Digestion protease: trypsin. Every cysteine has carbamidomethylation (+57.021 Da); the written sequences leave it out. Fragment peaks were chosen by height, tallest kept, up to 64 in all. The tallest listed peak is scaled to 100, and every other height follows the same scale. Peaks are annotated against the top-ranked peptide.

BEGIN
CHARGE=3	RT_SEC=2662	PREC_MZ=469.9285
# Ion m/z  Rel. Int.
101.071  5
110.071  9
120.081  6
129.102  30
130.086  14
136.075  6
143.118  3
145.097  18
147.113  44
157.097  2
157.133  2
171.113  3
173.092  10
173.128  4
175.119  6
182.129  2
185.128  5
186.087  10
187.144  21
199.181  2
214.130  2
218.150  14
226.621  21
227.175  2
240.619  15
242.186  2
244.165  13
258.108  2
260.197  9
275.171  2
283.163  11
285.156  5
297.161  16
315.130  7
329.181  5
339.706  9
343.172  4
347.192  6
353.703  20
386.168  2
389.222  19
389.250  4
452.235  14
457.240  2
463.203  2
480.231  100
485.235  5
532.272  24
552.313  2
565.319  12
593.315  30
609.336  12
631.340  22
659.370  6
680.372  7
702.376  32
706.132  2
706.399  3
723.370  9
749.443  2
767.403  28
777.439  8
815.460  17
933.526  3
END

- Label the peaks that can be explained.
  m/z 480.231: b4
m/z 147.113: y1
m/z 702.376: y7
m/z 593.315: b5
m/z 129.102: y1-H2O
m/z 532.272: y5
m/z 631.340: y6
m/z 353.703: b6++
m/z 389.222: b7++
m/z 815.460: y8
m/z 297.161: b5++
m/z 240.619: b4++
m/z 130.086: y1-NH3
m/z 452.235: a4
m/z 218.150: y2
m/z 565.319: a5
m/z 186.087: internal GQ
m/z 110.071: Imm-H
m/z 777.439: b7
m/z 315.130: internal GQE
m/z 347.192: y3
m/z 329.181: y3-H2O
m/z 285.156: internal VGQ
m/z 101.071: Imm-Q
m/z 185.128: internal LA
m/z 343.172: b3
m/z 171.113: internal AV
m/z 933.526: b9
m/z 706.399: b6
m/z 143.118: internal AV-CO
m/z 386.168: internal GQEA
m/z 157.133: internal LA-CO
m/z 457.240: y4-H2O
m/z 199.181: internal IL-CO
m/z 214.130: b2
m/z 463.203: b4-NH3
m/z 227.175: internal IL
m/z 749.443: a7
m/z 258.108: internal QE
m/z 157.097: internal VG

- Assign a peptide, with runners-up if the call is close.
  GREHILAVGQEAK
Certainty: 0.99
Looks chimeric with: TASAGYLTR [z=2] - b2 173.092, y1 175.119, y3 389.250, y4 552.313, y5 609.336, y6 680.372, y7 767.403